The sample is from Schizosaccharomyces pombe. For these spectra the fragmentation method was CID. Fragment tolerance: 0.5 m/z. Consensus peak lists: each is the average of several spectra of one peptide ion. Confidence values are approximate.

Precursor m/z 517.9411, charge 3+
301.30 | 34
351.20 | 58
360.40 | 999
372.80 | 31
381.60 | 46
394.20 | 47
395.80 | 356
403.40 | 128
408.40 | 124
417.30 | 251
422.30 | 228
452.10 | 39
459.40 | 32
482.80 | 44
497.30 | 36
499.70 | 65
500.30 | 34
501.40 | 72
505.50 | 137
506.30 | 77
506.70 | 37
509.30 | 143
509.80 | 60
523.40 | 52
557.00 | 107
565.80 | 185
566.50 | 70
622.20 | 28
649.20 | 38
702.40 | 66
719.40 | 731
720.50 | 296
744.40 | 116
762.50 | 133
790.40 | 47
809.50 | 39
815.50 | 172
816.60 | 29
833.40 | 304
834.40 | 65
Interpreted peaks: 360.40 = y7 2+; 719.40 = y7; 395.80 = y8 2+; 833.40 = b7; 720.50 = y7 isotope; 417.30 = b7 2+; 422.30 = y4; 565.80 = b10 2+; 815.50 = b7-H2O; 762.50 = b6; 408.40 = b7-H2O 2+; 744.40 = b6-H2O; 557.00 = b10-H2O 2+; 834.40 = b7 isotope; 523.40 = y5; 790.40 = y8; 816.60 = b7-H2O isotope
Candidate: EKDYIIAPVTGM[Oxidation]AK
Assignment confidence: secure
Modified residues: oxidation on M12; Matched intensity: 75%; From protein: Intermembrane lipid transfer protein vps1302 (vps1302, O42926); Protein positions: 245-258; Order not fixed by the main ion series: E1-I6, P8-V9, G11-K14